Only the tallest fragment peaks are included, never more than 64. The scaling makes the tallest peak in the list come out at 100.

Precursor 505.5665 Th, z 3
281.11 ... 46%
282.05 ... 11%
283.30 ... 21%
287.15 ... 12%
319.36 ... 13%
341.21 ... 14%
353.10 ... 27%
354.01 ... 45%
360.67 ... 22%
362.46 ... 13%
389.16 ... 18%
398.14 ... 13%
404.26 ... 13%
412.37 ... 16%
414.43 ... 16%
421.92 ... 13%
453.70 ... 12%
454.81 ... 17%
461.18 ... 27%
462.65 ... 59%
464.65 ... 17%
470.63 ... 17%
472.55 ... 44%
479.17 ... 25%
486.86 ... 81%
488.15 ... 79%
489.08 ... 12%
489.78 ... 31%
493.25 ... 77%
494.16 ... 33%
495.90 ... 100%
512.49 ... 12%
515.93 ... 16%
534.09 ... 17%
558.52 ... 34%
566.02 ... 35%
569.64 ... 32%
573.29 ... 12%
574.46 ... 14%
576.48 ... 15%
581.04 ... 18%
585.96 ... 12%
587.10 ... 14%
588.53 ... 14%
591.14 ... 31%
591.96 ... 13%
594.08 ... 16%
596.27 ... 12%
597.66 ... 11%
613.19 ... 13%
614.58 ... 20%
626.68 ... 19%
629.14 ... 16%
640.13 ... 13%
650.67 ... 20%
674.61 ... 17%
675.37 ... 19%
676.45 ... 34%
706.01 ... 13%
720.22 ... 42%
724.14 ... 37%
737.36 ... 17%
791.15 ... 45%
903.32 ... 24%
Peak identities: y(6) = 591.14; y(7) = 720.22; y(7)^2+ = 360.67; y(8) = 791.15; y(12)^2+ = 650.67; b(6) = 724.14; b(7)^2+ = 398.14; b(8)^2+ = 462.65; b(7)-18^2+ or y(4)-17 = 389.16; y(6) M+1 = 591.96
Peptide candidates:
1. LTM(ox)M(ox)SQAEANSATK, probability 0.90
Modified residues: oxidation on M3 and oxidation on M4
Elemental formula: C59H103N17O25S2
Precursor error: +1.6 ppm
Share of listed intensity explained: 19%
Bond coverage: 4 of 13
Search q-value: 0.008
Source protein: Membrane protein insertase YidC (yidC, A0A2T5IIH7)
Residues whose order the peaks leave open: L1-T2, M3-Q6, A9-K14

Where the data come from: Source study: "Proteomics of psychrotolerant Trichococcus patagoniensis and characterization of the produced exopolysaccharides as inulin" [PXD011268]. Sample: Trichococcus patagoniensis. The study examines cold adaptation in the psychrotolerant bacterium Trichococcus patagoniensis, which grows best at 30 °C but can grow below 0 °C and produces exopolysaccharide in the cold. Proteomes of cells grown at 0 °C and 30 °C were compared in quadruplicate cultures. Each sample was split into 4 gel slices, and the exopolysaccharide was characterised. Experimental condition: strain: DSM 18806T; material: cells; treatment: growth at 30 °C; extract: French press lysate, in-gel tryptic digest; fraction: gel slice c. The proteins were cleaved with trypsin. These are CID spectra acquired on LTQ Orbitrap. The fragment scans are low resolution (about ±0.5 m/z).